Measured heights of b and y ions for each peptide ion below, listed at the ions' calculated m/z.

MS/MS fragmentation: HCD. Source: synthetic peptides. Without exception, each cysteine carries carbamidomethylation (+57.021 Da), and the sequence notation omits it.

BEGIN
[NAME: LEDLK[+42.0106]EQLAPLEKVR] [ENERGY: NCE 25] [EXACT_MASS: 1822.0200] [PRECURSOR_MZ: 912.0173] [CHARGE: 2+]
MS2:
1648.916 6 <b14>
1352.790 23 <y11>
1182.684 53 <y10>
1082.573 29 <b9>
1053.641 45 <y9>
1011.536 21 <b8>
925.583 29 <y8>
898.452 13 <b7>
855.475 13 <y14^2+>
812.499 89 <y7>
790.954 48 <y13^2+>
770.393 16 <b6>
741.462 100 <y6>
733.440 48 <y12^2+>
676.898 26 <y11^2+>
641.350 20 <b5>
531.325 4 <y4>
471.245 5 <b4>
402.282 14 <y3>
358.161 18 <b3>
274.187 7 <y2>
175.119 17 <y1>
END

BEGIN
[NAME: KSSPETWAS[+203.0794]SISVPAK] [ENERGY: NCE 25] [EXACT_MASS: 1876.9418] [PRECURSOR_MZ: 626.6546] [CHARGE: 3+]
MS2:
887.426 12 <b8>
816.389 14 <b7>
701.419 17 <y7>
630.309 14 <b6>
614.387 10 <y6>
529.262 6 <b5>
501.303 26 <y5>
444.217 7 <b8^2+>
414.271 9 <y4>
408.698 6 <b7^2+>
315.203 100 <y3>
303.166 9 <b3>
216.134 4 <b2>
147.113 7 <y1>
END

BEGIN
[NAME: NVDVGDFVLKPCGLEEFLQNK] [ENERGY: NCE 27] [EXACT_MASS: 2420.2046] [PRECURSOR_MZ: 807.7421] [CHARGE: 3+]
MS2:
1575.820 2 <y13>
1462.736 5 <y12>
1334.641 32 <y11>
1154.088 1 <y20^2+>
1104.554 100 <y19^2+>
1087.578 1 <b10>
1077.557 2 <y9>
1047.040 28 <y18^2+>
997.506 74 <y17^2+>
968.995 11 <y16^2+>
959.483 2 <b9>
911.482 15 <y15^2+>
907.452 4 <y7>
846.399 2 <b8>
837.948 8 <y14^2+>
788.414 12 <y13^2+>
778.409 4 <y6>
731.872 15 <y12^2+>
667.824 15 <y11^2+>
649.367 4 <y5>
600.262 2 <b6>
502.298 4 <y4>
485.235 2 <b5>
428.214 11 <b4>
389.214 5 <y3>
329.146 50 <b3>
261.156 7 <y2>
214.119 60 <b2>
147.113 1 <y1>
END

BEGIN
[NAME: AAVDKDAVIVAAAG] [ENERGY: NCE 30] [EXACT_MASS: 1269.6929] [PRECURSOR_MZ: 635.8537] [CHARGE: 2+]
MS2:
1124.631 2 <b12>
1053.594 9 <b11>
982.557 19 <b10>
883.488 85 <b9>
770.404 36 <b8>
671.336 6 <b7>
600.299 3 <b6>
562.819 3 <b12^2+>
527.301 51 <b11^2+>
491.782 100 <b10^2+>
485.272 2 <b5>
442.248 49 <b9^2+>
388.219 2 <y5>
385.706 3 <b8^2+>
289.151 5 <y4>
242.150 9 <b3>
218.114 6 <y3>
147.076 14 <y2>
143.081 15 <b2>
END

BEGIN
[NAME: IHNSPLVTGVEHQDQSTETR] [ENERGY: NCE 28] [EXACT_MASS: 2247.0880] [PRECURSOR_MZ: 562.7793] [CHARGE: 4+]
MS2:
1101.492 4 <y9>
964.433 8 <y8>
836.374 6 <y7>
793.874 22 <y14^2+>
764.381 3 <b14^2+>
761.430 13 <b7>
744.340 100 <y13^2+>
721.348 7 <y6>
693.816 54 <y12^2+>
665.305 8 <y11^2+>
662.362 55 <b6>
615.771 8 <y10^2+>
593.289 13 <y5>
551.250 15 <y9^2+>
549.278 12 <b5>
506.257 8 <y4>
496.562 5 <y13^3+>
452.225 16 <b4>
431.743 6 <b8^2+>
405.209 3 <y3>
381.219 6 <b7^2+>
365.193 4 <b3>
331.685 5 <b6^2+>
276.167 7 <y2>
275.143 9 <b5^2+>
251.150 8 <b2>
175.119 2 <y1>
END

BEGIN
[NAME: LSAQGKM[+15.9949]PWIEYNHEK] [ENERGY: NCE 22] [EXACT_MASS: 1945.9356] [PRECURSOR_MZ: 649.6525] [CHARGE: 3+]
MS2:
932.447 75 <y7>
917.433 50 <y15^2+>
873.917 100 <y14^2+>
838.398 50 <y13^2+>
819.363 100 <y6>
774.369 100 <y12^2+>
690.321 50 <y5>
608.293 25 <y9^2+>
564.797 25 <b10^2+>
508.255 75 <b9^2+>
276.155 25 <y2>
201.123 25 <b2>
END

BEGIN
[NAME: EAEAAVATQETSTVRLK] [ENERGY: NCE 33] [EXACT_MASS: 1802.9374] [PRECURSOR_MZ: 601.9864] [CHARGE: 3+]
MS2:
1332.748 5 <y12>
1233.680 42 <y11>
1162.643 38 <y10>
1061.595 45 <y9>
933.536 91 <y8>
837.955 2 <y16^2+>
804.494 86 <y7>
802.436 15 <y15^2+>
737.915 35 <y14^2+>
703.446 48 <y6>
702.396 63 <y13^2+>
666.878 71 <y12^2+>
617.344 100 <y11^2+>
616.414 20 <y5>
581.825 65 <y10^2+>
531.301 14 <y9^2+>
515.366 13 <y4>
472.204 6 <b5>
467.272 3 <y8^2+>
416.298 24 <y3>
401.167 5 <b4>
330.130 12 <b3>
260.197 8 <y2>
201.087 78 <b2>
147.113 19 <y1>
END

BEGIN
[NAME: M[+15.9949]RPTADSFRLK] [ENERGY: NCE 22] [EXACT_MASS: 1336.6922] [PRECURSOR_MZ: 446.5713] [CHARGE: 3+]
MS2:
836.462 3 <y7>
775.340 3 <b7>
765.425 16 <y6>
688.308 36 <b6>
650.398 20 <y5>
596.301 22 <b10^2+>
595.836 2 <y10^2+>
573.281 17 <b5>
563.366 15 <y4>
539.759 12 <b9^2+>
517.785 6 <y9^2+>
502.244 14 <b4>
418.735 7 <y7^2+>
416.298 7 <y3>
388.174 6 <b7^2+>
383.216 24 <y6^2+>
344.658 19 <b6^2+>
325.703 100 <y5^2+>
304.144 4 <b2>
287.144 3 <b5^2+>
282.187 4 <y4^2+>
260.197 3 <y2>
251.626 4 <b4^2+>
147.113 9 <y1>
END

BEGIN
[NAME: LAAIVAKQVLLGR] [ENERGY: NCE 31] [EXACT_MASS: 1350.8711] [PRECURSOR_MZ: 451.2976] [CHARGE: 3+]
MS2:
983.636 38 <y9>
884.568 69 <y8>
813.531 44 <y7>
619.901 58 <y12^2+>
584.382 91 <y11^2+>
557.377 4 <y5>
548.864 35 <y10^2+>
539.355 5 <b6>
492.322 74 <y9^2+>
468.318 5 <b5>
458.309 6 <y4>
442.787 43 <y8^2+>
407.269 11 <y7^2+>
398.258 5 <b8^2+>
369.250 5 <b4>
345.224 5 <y3>
256.166 42 <b3>
232.140 3 <y2>
185.128 100 <b2>
175.119 9 <y1>
END

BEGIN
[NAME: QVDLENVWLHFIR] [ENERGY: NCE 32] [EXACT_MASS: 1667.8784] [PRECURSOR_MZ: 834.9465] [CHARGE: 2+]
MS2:
1540.827 3 <y12>
1441.759 52 <y11>
1381.690 2 <b11>
1326.732 19 <y10>
1234.621 1 <b10>
1213.648 46 <y9>
1097.563 1 <b9>
1084.605 60 <y8>
984.479 1 <b8>
970.562 28 <y7>
871.494 100 <y6>
798.399 4 <b7>
770.917 4 <y12^2+>
721.383 7 <y11^2+>
699.331 4 <b6>
685.414 46 <y5>
663.870 6 <y10^2+>
607.327 4 <y9^2+>
585.288 5 <b5>
572.330 65 <y4>
542.806 4 <y8^2+>
485.785 1 <y7^2+>
456.245 8 <b4>
435.271 35 <y3>
343.161 26 <b3>
288.203 14 <y2>
228.134 18 <b2>
175.119 23 <y1>
END

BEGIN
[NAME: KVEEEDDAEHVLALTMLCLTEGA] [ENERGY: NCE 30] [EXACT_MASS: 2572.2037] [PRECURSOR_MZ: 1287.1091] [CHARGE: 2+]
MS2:
1465.681 15 <b13>
1394.643 30 <b12>
1292.659 7 <y12>
1281.559 47 <b11>
1242.585 17 <b22^2+>
1214.075 68 <b21^2+>
1182.491 22 <b10>
1149.553 85 <b20^2+>
1108.538 10 <y10>
1099.029 87 <b19^2+>
1045.432 24 <b9>
1042.487 100 <b18^2+>
995.454 21 <y9>
962.472 81 <b17^2+>
916.389 7 <b8>
905.930 35 <b16^2+>
894.406 14 <y8>
845.352 27 <b7>
840.410 45 <b15^2+>
789.886 29 <b14^2+>
763.365 18 <y7>
733.344 33 <b13^2+>
730.325 23 <b6>
697.825 10 <b12^2+>
650.281 53 <y6>
615.298 10 <b5>
490.251 18 <y5>
486.256 5 <b4>
377.167 22 <y4>
357.213 10 <b3>
276.119 7 <y3>
228.171 4 <b2>
END

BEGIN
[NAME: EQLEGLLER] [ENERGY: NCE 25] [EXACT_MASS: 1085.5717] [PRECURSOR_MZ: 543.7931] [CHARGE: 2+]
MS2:
829.478 69 <y7>
716.394 76 <y6>
587.351 100 <y5>
530.330 11 <y4>
500.235 3 <b4>
479.272 2 <y8^2+>
417.246 40 <y3>
415.243 17 <y7^2+>
371.193 6 <b3>
304.162 20 <y2>
258.108 25 <b2>
175.119 10 <y1>
END